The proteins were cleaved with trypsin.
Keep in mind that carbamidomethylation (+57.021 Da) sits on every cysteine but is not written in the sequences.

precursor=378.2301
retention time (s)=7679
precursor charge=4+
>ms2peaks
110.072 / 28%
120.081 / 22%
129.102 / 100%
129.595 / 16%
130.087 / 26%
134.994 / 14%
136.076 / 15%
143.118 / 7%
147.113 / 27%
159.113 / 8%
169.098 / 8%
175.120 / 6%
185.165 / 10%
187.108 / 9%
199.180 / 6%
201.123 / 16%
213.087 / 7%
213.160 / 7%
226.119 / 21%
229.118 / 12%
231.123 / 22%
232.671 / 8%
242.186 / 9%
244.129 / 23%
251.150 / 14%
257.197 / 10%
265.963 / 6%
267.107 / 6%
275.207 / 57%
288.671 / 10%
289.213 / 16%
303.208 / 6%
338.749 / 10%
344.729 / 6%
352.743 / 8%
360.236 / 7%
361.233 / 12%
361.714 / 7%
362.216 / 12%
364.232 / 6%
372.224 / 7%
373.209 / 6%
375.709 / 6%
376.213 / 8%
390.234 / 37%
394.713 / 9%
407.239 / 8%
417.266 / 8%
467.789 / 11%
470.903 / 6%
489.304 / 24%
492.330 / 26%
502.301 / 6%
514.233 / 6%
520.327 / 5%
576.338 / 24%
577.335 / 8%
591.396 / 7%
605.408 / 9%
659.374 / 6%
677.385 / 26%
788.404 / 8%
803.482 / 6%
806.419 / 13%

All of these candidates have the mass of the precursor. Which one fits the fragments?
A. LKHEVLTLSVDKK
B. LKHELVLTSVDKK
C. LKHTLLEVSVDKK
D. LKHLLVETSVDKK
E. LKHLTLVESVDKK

Answer: D (LKHLLVETSVDKK). Matched b and y ions stand at 8 for A, 10 for B, 8 for C, 15 for D and 9 for E.

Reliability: confident, 99%
Labelled peaks: imm H 110.07, y(1)-18 129.10, y(2)-17(2+) 129.60, y(1)-17 130.09, y(1) 147.11, internal LV-28 185.17, y(3)-17(2+) 187.11, internal VE-28 201.12, internal LV 213.16, internal VE 229.12, b(2) 242.19, internal DK 244.13, internal HL 251.15, y(2)-18 257.20, y(2) 275.21, y(5)(2+) 288.67, b(5)(2+) 303.21, b(6)(2+) 352.74, b(3)-18 361.23, b(3)-17 362.22, internal HLL 364.23, y(3)-18 372.22, y(3)-17 373.21, y(3) 390.23, y(7)-18(2+) 394.71, b(7)(2+) 417.27, b(8)(2+) 467.79, y(4) 489.30, b(4) 492.33, b(9)-18(2+) 502.30, y(5) 576.34, b(5) 605.41, y(6)-18 659.37, y(6) 677.39, y(7)-18 788.40, y(7) 806.42